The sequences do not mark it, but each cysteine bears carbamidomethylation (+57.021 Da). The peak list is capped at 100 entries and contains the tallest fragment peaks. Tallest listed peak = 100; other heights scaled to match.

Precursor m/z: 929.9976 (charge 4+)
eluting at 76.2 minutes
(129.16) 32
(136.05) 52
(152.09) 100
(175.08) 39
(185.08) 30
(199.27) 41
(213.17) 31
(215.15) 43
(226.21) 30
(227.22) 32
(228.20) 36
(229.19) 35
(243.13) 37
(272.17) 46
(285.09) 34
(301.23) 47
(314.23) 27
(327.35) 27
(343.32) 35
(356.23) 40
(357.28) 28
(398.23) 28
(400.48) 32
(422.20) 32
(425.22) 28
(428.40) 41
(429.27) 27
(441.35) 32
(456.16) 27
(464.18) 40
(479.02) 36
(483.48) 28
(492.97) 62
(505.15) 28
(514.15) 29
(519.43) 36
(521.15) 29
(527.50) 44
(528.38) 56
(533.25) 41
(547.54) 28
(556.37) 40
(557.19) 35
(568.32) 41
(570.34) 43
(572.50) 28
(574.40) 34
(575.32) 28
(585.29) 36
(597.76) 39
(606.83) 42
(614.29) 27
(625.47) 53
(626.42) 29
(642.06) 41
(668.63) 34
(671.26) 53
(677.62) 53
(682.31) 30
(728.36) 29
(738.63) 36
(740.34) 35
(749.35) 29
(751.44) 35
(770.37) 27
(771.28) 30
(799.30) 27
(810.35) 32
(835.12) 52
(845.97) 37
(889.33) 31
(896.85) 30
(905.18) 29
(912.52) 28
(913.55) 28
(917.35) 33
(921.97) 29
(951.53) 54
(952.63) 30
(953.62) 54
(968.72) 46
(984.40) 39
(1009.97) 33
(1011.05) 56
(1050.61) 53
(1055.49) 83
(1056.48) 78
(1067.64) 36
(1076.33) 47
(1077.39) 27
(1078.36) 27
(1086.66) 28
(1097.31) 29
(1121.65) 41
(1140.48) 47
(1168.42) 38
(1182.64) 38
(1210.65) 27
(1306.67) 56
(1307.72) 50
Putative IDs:
1. DRNTAIGAGAGALGGAVLTDGSTLGTLGGAAVGGVIGHQVGK 0.90
Mods: none; Molecular formula: C157H266N50O54; Theoretical neutral mass: 3715.9605 Da; Matched intensity: 24%; Bond coverage: 14 of 41; Observed mass: 3715.961 Da; Residues whose order the peaks leave open: D1-R2, N3-I6, G9-G11, L13-G15, V17-D20, G21-L27, G28-A30, G33-G37, H38-K42
Identified fragments: y5 = 568.32, y10 = 951.53, y11 = 1050.61, y12 = 1121.65, y15 = 1306.67, y22 2+ = 968.72, y26 2+ = 1182.64, b2 = 272.17, b6 = 671.26, b7 = 728.36, b8 = 799.30, b11 = 984.40, b11 2+ = 492.97, b12 = 1055.49, b12 2+ = 528.38, b15 2+ = 642.06, y6 or y14 2+ = 625.47, y10 M+1 = 952.63, y15 M+1 = 1307.72

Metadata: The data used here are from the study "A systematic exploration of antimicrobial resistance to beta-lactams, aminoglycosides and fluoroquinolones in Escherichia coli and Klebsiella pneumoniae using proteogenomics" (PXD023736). organism=Escherichia coli. The protein sample was treated with trypsin for digestion. Which instrument and fragmentation? Orbitrap Fusion Lumos and HCD. Fragment tolerance: 0.5 m/z.